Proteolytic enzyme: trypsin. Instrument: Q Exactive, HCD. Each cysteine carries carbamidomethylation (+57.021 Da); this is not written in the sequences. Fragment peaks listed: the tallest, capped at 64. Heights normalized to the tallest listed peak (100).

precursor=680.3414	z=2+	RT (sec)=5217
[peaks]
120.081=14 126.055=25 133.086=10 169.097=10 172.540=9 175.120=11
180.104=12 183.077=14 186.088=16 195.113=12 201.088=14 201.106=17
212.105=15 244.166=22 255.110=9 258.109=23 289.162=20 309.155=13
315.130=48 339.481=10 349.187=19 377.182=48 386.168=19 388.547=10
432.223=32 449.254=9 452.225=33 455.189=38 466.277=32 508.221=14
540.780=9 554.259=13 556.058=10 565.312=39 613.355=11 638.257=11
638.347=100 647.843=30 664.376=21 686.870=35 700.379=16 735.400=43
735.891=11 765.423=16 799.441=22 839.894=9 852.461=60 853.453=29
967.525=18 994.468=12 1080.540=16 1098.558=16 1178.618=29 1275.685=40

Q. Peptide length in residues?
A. 12 residues.

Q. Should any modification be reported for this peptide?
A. Yes, this peptide carries cyclisation to pyroglutamate on the N-terminus.

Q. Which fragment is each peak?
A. y1 +R 175.120, y2 +N 289.162, y3 +Y 452.225, y4 +L 565.312, y5 +V 664.376, y6 +T 765.423, y7 +S 852.461, y9 +PM 1080.540, y9²⁺ 540.780, b4 377.182, b5 +M 508.221, a4 349.187

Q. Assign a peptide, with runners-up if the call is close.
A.
- (pyro)-QPAPMSTVLYNR 98%